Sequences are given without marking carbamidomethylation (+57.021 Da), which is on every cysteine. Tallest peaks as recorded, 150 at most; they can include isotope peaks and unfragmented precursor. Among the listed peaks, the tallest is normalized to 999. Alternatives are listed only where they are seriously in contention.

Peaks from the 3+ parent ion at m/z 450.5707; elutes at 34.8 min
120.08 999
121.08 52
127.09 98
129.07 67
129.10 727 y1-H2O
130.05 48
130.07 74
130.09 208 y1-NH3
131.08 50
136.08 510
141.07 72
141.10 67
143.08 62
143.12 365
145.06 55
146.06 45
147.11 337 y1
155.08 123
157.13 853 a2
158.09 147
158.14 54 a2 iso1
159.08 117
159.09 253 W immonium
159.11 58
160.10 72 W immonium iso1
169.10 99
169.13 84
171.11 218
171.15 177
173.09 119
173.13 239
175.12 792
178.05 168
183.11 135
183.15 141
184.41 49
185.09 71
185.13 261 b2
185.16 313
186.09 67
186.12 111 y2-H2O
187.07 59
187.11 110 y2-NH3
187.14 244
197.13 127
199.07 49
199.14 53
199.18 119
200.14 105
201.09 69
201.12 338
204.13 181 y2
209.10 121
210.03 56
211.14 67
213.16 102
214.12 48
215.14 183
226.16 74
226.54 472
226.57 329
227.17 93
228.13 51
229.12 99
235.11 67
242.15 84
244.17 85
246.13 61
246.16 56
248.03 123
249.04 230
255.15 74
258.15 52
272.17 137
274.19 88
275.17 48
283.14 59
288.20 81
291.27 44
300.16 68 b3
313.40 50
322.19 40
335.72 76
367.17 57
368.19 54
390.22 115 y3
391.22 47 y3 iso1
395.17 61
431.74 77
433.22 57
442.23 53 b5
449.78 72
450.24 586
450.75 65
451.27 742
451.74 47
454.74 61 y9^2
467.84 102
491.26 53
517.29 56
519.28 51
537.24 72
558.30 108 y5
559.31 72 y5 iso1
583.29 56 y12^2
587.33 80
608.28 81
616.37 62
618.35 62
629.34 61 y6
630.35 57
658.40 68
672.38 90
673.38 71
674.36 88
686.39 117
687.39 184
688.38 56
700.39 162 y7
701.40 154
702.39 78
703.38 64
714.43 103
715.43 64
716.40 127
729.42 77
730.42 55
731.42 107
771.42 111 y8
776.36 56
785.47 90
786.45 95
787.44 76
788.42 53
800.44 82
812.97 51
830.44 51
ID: ALDAAHAAAPAWGK
How sure: near certain, 99%
Mods: none
Calculated mass: 1348.6888 Da
Intensity explained: 22%
Observed mass: 1348.690 Da
Stretches of unproven order: A1-L2, P10-A11

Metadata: Conditions of this sample: material: tomb wall material. For digestion, trypsin was used. These spectra were measured on Orbitrap Exploris 480.